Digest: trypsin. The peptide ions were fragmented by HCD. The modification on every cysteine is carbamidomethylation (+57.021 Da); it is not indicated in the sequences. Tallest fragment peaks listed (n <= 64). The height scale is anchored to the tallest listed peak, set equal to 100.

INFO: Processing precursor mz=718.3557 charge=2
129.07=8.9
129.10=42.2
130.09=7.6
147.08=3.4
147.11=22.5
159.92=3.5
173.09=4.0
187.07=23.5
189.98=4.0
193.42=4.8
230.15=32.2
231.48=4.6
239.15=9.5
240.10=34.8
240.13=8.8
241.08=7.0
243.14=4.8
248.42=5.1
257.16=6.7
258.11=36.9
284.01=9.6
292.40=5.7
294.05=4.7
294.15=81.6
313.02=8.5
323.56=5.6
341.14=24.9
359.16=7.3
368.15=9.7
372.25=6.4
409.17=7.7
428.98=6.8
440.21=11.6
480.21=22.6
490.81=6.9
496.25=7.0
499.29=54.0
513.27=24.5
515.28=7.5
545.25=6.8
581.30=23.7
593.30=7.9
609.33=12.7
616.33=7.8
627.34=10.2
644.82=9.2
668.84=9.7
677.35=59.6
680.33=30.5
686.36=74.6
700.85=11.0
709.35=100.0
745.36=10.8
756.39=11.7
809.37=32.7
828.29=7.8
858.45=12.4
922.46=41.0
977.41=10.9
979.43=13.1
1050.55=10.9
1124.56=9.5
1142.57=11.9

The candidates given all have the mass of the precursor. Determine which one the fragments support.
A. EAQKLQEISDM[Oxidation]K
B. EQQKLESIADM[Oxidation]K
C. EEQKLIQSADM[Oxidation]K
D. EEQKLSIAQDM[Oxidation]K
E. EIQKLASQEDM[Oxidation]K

Choice B (EQQKLESIADM[Oxidation]K). Matched b and y ion counts: 4 for A, 13 for B, 5 for C, 4 for D and 6 for E.

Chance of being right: 0.99
Annotated peaks: y1+ at 147.11, y2+ at 294.15, y3+ at 409.17, y4+ at 480.21, y5+ at 593.30, y6+ at 680.33, y7+ at 809.37, y8+ at 922.46, y9+ at 1050.55, b2+ at 258.11, b5+ at 627.34, b6+ at 756.39, b10+ at 1142.57, y1-H2O+ at 129.10, y1-NH3+ at 130.09, y2-CH4SO+ at 230.15, y6-CH4SO+ at 616.33, y8-CH4SO+ at 858.45, y10-NH3++ at 581.30, b2-H2O+ at 240.10, b2-NH3+ at 241.08, b3-H2O+ at 368.15, b4-H2O+ at 496.25, b5-H2O+ at 609.33, b10-H2O+ at 1124.56, precursor-CH4SO++ at 686.36, precursor-H2O++ at 709.35, internal AD at 187.07, internal QK at 257.16, internal QKLE at 499.29